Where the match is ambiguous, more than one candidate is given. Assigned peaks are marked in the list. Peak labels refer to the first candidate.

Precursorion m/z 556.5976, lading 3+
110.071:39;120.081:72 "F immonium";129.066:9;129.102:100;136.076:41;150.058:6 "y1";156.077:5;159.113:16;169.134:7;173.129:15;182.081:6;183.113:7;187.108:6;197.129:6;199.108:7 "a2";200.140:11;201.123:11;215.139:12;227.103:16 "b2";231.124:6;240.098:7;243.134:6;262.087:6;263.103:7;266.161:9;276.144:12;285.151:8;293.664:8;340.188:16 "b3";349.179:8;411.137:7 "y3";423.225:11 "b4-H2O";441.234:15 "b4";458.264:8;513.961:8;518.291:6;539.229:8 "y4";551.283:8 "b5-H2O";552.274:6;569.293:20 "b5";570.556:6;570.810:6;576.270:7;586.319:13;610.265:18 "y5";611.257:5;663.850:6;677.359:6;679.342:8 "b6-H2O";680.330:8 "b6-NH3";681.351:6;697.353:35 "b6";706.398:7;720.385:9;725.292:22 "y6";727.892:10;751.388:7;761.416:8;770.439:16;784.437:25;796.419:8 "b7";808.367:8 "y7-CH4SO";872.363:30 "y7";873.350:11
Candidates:
  PELTQQVFDAKNM[+15.9949]M (fairly confident)
Calculated mass: 1666.7695 Da
Precursor error: +0.9 ppm
Share of listed intensity explained: 37%
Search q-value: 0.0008
Protein: Tubulin beta chain (TUBB, P07437)
Residues: 287-300
Observed mass: 1666.771 Da

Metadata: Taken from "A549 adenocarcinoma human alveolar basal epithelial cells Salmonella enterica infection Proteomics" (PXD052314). Species in the dataset: Escherichia coli and Homo sapiens. Conditions of this sample: strain: A549; material: cells. A protease was not used on the sample before the peptides were measured. The spectra come from Orbitrap Exploris 480, and fragmentation was by HCD.